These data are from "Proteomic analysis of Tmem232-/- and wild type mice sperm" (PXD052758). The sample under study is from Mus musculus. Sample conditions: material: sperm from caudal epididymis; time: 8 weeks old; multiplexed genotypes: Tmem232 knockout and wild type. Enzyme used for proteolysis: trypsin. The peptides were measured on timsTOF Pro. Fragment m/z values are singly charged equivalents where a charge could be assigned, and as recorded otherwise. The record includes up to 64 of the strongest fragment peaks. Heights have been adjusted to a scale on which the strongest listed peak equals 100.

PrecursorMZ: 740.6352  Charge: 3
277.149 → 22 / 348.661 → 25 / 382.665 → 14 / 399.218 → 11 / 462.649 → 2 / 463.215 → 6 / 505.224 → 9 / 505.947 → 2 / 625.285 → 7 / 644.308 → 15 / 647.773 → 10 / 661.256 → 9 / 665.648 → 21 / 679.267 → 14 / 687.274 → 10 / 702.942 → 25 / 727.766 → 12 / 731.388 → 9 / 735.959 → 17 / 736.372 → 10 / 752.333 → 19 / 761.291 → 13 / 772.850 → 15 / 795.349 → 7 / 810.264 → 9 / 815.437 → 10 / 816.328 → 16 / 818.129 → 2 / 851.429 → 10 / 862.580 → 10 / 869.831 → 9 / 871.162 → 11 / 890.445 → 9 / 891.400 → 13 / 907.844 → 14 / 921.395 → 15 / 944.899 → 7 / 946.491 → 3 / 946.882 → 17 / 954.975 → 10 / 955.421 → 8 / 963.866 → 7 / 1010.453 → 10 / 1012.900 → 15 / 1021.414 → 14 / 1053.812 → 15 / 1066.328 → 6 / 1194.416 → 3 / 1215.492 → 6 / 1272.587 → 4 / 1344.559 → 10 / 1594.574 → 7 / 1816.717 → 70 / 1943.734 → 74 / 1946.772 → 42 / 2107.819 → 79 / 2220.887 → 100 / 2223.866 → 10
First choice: IYEGMM[+15.9949]HSSC[+57.0215]QQEMMDVK
Conf.: 35%
Other contenders: IYEGM[+15.9949]MHSSC[+57.0215]QQEMMDVK (20%)
Measured neutral mass: 2218.884 Da
Annotated peaks under the best match:
277.149 → 22 ? / 348.661 → 25 ? / 382.665 → 14 ? / 399.218 → 11 ? / 462.649 → 2 ? / 463.215 → 6 b4 / 505.224 → 9 ? / 505.947 → 2 ? / 625.285 → 7 ? / 644.308 → 15 ? / 647.773 → 10 ? / 661.256 → 9 ? / 665.648 → 21 ? / 679.267 → 14 ? / 687.274 → 10 ? / 702.942 → 25 y17³⁺ / 727.766 → 12 ? / 731.388 → 9 ? / 735.959 → 17 ? / 736.372 → 10 ? / 752.333 → 19 y6 / 761.291 → 13 ? / 772.850 → 15 ? / 795.349 → 7 ? / 810.264 → 9 ? / 815.437 → 10 ? / 816.328 → 16 ? / 818.129 → 2 ? / 851.429 → 10 ? / 862.580 → 10 ? / 869.831 → 9 ? / 871.162 → 11 ? / 890.445 → 9 ? / 891.400 → 13 ? / 907.844 → 14 y15²⁺ / 921.395 → 15 ? / 944.899 → 7 ? / 946.491 → 3 ? / 946.882 → 17 ? / 954.975 → 10 ? / 955.421 → 8 ? / 963.866 → 7 y16-NH3²⁺ / 1010.453 → 10 ? / 1012.900 → 15 ? / 1021.414 → 14 ? / 1053.812 → 15 ? / 1066.328 → 6 ? / 1194.416 → 3 b10-H2O / 1215.492 → 6 ? / 1272.587 → 4 ? / 1344.559 → 10 ? / 1594.574 → 7 ? / 1816.717 → 70 ? / 1943.734 → 74 y16 / 1946.772 → 42 ? / 2107.819 → 79 ? / 2220.887 → 100 ? / 2223.866 → 10 ?